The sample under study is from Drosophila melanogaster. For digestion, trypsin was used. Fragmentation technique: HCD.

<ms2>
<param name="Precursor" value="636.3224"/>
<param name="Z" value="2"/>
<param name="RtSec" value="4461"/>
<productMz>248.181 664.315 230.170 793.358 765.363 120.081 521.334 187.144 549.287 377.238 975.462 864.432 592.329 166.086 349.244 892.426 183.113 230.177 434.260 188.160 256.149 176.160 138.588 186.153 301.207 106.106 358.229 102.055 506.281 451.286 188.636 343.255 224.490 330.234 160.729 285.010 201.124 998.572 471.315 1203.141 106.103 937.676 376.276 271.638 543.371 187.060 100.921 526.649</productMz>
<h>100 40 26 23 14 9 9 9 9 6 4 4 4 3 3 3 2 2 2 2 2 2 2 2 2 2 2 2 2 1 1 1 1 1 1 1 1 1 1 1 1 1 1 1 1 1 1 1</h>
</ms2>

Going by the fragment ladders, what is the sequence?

The precursor at m/z 636.3224 with charge 2+ has a neutral mass of 1270.630 Da.

For the b series, read from the N-terminus and start from a proton (1.007):
b1 377.238: +376.231 = F with the terminal +229.16
b2 434.260: +57.022 = G
b3 549.287: +115.027 = D
b4 664.315: +115.028 = D
b5 793.358: +129.043 = E
b6 892.426: +99.068 = V
Subtracting water and the last b ion from MH+: 361.20 = a gap, not read here

Combined: [TMT6plex]-FGDDEV(361.20 Da). These steps give only the mass of each gap.

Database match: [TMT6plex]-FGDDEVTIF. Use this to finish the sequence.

361.20 Da is TIF, whose residues add up to 361.200.
Peptide mass: 1270.628 Da (calculated).

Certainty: confident
Labelled peaks:
  166.09 y(1) +F
  377.24 b(1) +[TMT6plex]-F
  434.26 b(2) +G
  549.29 b(3) +D
  664.32 b(4) +D
  793.36 b(5) +E
  892.43 b(6) +V
  975.46 b(7)-H2O
  349.24 a(1)
  765.36 a(5)
  864.43 a(6)
  102.06 E immonium
  120.08 F immonium
  230.17 whole tag